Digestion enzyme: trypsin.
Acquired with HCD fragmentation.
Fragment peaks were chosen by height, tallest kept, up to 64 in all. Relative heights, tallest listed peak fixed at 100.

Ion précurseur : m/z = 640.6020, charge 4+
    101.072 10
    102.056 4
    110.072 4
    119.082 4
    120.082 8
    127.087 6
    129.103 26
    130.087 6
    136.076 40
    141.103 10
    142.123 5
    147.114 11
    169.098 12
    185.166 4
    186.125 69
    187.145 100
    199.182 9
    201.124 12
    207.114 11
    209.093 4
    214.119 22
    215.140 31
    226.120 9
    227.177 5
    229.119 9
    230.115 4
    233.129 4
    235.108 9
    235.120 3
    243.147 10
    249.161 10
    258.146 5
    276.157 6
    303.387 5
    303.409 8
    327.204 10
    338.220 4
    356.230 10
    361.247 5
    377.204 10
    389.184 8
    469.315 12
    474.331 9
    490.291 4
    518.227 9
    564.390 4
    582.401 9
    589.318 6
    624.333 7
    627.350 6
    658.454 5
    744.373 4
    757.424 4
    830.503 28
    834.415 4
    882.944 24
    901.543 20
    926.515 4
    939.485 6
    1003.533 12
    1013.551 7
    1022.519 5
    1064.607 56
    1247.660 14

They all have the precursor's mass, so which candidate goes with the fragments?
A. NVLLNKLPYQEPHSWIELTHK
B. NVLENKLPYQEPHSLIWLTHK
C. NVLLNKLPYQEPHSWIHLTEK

Best fit: C
Matching the b and y ions to the spectrum gives 12 for A, 3 for B and 15 for C.

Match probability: 99%
Assigned peaks:
186.125 a(2)
136.076 Y immonium
129.103 y(1)-H2O
882.944 y(14)++
214.119 b(2)
1247.660 y(10)
469.315 LLNK internal
1003.533 y(16)++
147.114 y(1)
327.204 b(3)
356.230 LNK internal
377.204 y(3)
101.072 Q immonium
518.227 PYQE internal
389.184 PYQ internal
1013.551 y(8)
624.333 y(10)++
130.087 y(1)-NH3
276.157 y(2)
627.350 y(5)
939.485 y(15)++
258.146 y(2)-H2O
490.291 y(4)
926.515 y(7)
110.072 H immonium
102.056 E immonium
744.373 y(12)-NH3++
834.415 y(13)++